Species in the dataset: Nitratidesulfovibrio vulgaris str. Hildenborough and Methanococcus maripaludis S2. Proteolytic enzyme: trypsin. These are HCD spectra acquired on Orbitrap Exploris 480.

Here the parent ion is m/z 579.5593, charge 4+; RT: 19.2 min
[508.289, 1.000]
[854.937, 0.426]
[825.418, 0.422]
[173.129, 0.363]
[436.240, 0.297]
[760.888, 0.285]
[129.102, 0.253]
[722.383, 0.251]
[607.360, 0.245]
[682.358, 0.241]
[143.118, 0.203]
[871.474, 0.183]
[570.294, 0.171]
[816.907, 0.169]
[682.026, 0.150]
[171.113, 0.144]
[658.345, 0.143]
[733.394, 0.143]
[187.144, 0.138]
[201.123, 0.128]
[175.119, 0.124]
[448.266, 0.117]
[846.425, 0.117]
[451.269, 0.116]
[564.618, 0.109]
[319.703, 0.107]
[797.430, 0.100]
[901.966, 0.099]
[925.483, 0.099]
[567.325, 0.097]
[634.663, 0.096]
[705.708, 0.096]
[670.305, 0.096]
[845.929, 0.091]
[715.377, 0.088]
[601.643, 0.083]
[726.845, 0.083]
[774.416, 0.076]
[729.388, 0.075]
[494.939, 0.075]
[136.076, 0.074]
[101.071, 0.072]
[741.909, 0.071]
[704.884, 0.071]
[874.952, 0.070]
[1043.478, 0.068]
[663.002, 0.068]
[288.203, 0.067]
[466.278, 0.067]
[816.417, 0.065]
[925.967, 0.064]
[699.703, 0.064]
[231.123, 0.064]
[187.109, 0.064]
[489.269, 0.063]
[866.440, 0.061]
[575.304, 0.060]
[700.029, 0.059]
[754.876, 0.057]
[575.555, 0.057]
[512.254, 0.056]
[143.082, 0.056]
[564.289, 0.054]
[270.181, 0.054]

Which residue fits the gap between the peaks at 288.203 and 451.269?
The spacing of 163.066 matches tyrosine (Y), whose residue mass is 163.063.

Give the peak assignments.
101.071 [imm(Q)]; 136.076 [imm(Y)]; 173.129 [a2]; 175.119 [y1]; 201.123 [b2]; 288.203 [y2]; 448.266 [b4-H2O]; 451.269 [y3]; 466.278 [b4]; 489.269 [b13 3+]; 508.289 [y4]; 567.325 [b5]; 570.294 [b15 3+]; 575.304 [precursor-NH3 4+]; 575.555 [precursor-NH3 4+ isotope]; 607.360 [y5]; 663.002 [y17 3+]; 704.884 [b12 2+]; 705.708 [y18 3+]; 722.383 [y6]; 733.394 [b13 2+]; 760.888 [y13 2+]; 797.430 [b14 2+]; 816.417 [y14-H2O 2+]; 816.907 [y14-NH3 2+]; 825.418 [y14 2+]; 845.929 [b15-H2O 2+]; 846.425 [b15-NH3 2+]; 854.937 [b15 2+]; 866.440 [y15-NH3 2+]; 874.952 [y15 2+]; 925.483 [y16 2+]

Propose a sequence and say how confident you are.
TVKHTVESLREQGQDVGYIR
Conf.: firm

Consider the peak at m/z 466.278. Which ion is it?
For m/z 466.278, the assignment is b4: the first 4 residues (TVKH), charge 1+.